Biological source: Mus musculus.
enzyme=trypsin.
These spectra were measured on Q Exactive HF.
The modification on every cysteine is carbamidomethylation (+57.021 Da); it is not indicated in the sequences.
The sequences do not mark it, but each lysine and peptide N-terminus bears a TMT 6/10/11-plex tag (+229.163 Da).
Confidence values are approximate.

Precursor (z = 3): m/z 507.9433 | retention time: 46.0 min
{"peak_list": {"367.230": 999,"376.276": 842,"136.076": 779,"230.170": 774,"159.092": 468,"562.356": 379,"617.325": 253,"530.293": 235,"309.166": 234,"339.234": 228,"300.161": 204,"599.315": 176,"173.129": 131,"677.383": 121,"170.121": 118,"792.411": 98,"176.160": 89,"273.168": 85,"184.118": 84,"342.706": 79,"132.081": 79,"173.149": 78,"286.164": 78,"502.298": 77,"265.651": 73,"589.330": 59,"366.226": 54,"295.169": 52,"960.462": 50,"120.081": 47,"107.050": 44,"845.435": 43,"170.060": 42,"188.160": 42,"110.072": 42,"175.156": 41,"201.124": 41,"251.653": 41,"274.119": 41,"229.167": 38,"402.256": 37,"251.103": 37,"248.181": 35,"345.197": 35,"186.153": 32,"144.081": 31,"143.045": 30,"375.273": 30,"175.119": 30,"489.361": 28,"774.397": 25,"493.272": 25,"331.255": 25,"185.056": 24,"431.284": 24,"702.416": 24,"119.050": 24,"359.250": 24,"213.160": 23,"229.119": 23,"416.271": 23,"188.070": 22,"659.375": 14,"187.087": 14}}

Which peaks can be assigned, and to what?
| m/z | ion |
|---|---|
| 376.276 | y1 |
| 562.356 | y2 |
| 677.383 | y3 |
| 792.411 | y4 |
| 367.230 | b1 |
| 184.118 | b1^2+ |
| 530.293 | b2 |
| 265.651 | b2^2+ |
| 617.325 | b3 |
| 309.166 | b3^2+ |
| 845.435 | b5 |
| 960.462 | b6 |
| 359.250 | y1-17 |
| 273.168 | y2-17^2+ |
| 659.375 | y3-18 |
| 774.397 | y4-18 |
| 599.315 | b3-18 |
| 300.161 | b3-18^2+ |
| 339.234 | a1 |
| 502.298 | a2 |
| 589.330 | a3 |
| 173.129 | int. SL-28 |
| 201.124 | int. SL |
| 229.119 | int. LD |
| 251.103 | int. YS |
| 110.072 | immonium H |
| 136.076 | immonium Y |
| 159.092 | immonium W |
| 230.170 | tag ion |

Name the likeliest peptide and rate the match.
HYSLDDWK
Probability: 0.99
Alternative assignments: nothing close

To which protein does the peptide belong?
GMP reductase 1 (Gmpr, Q9DCZ1), residues 79 to 86.

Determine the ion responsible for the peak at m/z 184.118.
At m/z 184.118: b1^2+, corresponding to the first residue (H), charge 2+.

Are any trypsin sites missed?
There are none.